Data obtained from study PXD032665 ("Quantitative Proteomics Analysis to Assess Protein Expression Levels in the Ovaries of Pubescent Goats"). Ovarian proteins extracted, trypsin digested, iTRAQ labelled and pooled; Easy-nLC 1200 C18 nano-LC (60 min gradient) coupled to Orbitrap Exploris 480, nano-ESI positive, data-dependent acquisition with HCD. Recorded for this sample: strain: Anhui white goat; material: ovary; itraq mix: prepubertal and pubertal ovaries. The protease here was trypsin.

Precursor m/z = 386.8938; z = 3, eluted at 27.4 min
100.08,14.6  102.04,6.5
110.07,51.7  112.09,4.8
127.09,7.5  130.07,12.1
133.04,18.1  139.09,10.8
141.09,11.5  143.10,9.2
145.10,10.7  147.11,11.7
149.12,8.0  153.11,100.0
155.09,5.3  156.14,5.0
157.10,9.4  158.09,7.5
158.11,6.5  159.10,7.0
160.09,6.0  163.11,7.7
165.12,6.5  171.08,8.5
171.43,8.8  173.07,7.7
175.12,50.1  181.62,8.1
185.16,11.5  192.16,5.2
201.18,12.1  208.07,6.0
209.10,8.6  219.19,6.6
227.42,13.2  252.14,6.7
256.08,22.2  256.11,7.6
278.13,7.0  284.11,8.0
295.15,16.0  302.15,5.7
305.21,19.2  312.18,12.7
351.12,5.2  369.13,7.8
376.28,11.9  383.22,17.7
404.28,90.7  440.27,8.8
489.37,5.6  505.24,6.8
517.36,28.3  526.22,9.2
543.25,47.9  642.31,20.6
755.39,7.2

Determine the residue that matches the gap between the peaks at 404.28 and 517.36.
A difference of 113.08 is observed; it matches leucine or isoleucine (L/I), residue mass 113.08.

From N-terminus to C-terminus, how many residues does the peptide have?
Its length is 7 residues.

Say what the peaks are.
y1 +R	175.12
y2 +H	312.18
y3 +A	383.22
y4 +C[+57.0215]	543.25
y5 +V	642.31
y6 +L	755.39
b1 +[+304.2054]-V	404.28
b2 +L	517.36
y1-NH3	158.09
y2-NH3	295.15
y4-NH3	526.22
a1	376.28
a2	489.37
int(AH)	209.10
int(C[+57.0215]AH)	369.13
immonium H	110.07
immonium R-NH3	112.09
immonium C(cam)	133.04

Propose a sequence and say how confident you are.
[+304.2054]-VLVC[+57.0215]AHR
Match probability: 99%
Lower-ranked matches: none in contention